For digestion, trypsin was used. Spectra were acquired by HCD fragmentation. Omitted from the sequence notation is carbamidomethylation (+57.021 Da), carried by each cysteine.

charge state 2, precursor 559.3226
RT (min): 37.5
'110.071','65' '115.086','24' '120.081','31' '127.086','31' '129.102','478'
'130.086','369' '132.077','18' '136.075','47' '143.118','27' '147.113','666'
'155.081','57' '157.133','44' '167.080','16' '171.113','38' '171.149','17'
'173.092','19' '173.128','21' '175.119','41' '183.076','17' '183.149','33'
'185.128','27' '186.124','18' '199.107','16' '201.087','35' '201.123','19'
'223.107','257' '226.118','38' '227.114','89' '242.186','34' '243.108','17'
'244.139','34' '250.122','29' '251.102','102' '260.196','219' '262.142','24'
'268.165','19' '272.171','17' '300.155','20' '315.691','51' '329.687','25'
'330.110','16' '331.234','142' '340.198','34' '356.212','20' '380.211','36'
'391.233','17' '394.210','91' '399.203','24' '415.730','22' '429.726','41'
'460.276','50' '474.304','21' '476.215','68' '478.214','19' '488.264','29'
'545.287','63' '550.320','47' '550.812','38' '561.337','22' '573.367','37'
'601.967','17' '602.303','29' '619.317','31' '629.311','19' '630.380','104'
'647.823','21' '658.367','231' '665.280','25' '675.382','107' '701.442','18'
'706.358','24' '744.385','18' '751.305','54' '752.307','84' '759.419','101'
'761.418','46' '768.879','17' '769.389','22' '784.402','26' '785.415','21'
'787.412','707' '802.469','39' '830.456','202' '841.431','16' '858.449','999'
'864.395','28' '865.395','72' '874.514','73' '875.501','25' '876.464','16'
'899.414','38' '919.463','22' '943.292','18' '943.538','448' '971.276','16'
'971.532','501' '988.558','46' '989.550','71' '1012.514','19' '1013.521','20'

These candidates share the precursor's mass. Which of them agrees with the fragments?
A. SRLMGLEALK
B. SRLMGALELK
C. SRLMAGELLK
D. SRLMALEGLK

Answer: A
Series b and y, matched ions: 18 for A, 13 for B, 11 for C and 11 for D.

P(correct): 99%
Matched peaks: y1-H2O = 129.102, y1-NH3 = 130.086, GL-CO internal = 143.118, y1 = 147.113, AL-CO internal = 157.133, GL internal = 171.113, EA-CO internal = 173.092, EA-H2O internal = 183.076, AL internal = 185.128, EA internal = 201.087, b2-NH3 = 227.114, y2-H2O = 242.186, b2 = 244.139, y2 = 260.196, GLE internal = 300.155, y6++ = 315.691, b6++ = 329.687, y3 = 331.234, b3-NH3 = 340.198, b7++ = 394.210, b8++ = 429.726, y4 = 460.276, b4 = 488.264, b5 = 545.287, p-H2O++ = 550.320, p-NH3++ = 550.812, y6 = 630.380, b6 = 658.367, a7 = 759.419, y7 = 761.418, b7 = 787.412, a8 = 830.456, b8-NH3 = 841.431, b8 = 858.449, y8 = 874.514, a9 = 943.538, b9 = 971.532